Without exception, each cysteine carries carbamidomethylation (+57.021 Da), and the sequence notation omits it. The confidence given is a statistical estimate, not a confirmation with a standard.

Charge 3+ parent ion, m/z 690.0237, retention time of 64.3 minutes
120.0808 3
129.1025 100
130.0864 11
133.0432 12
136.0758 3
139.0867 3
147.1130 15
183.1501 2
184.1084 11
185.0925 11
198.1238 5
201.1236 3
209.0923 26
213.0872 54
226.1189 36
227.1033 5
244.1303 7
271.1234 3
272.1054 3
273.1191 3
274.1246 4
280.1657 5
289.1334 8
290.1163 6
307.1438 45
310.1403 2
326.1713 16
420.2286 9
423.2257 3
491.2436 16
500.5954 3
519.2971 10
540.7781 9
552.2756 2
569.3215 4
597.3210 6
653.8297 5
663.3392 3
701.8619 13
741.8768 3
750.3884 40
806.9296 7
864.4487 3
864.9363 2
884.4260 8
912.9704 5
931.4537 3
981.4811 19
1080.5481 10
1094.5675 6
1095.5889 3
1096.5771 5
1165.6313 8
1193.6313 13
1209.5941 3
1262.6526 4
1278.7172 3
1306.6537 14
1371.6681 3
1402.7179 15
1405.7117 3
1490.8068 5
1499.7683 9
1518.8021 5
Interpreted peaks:
- 120.0808: immonium F
- 129.1025: y_1-18
- 130.0864: y_1-17
- 133.0432: immonium C(cam)
- 147.1130: y_1
- 226.1189: b_2-18
- 227.1033: b_2-17
- 244.1303: b_2
- 289.1334: y_2-18
- 290.1163: y_2-17
- 307.1438: y_2
- 326.1713: internal PDL
- 420.2286: y_3
- 423.2257: internal PDLP
- 519.2971: y_4
- 569.3215: internal PPFAR
- 701.8619: y_12(2+)
- 741.8768: y_13-17(2+)
- 750.3884: y_13(2+)
- 806.9296: y_14(2+)
- 864.4487: y_15(2+)
- 912.9704: y_16(2+)
- 931.4537: y_8
- 1402.7179: y_12
- 1499.7683: y_13
Proposed sequence: DKPDLPPFARPEADVLCK
Reliability: 0.99
Mods: only the fixed ones
Molecular formula: C92H146N24O28S
Theoretical neutral mass: 2067.0459 Da
Bonds covered: 10 of 17
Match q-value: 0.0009

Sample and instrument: Proteins were proteolysed with trypsin. Mass spectrometer: Q Exactive. Fragmentation method: HCD.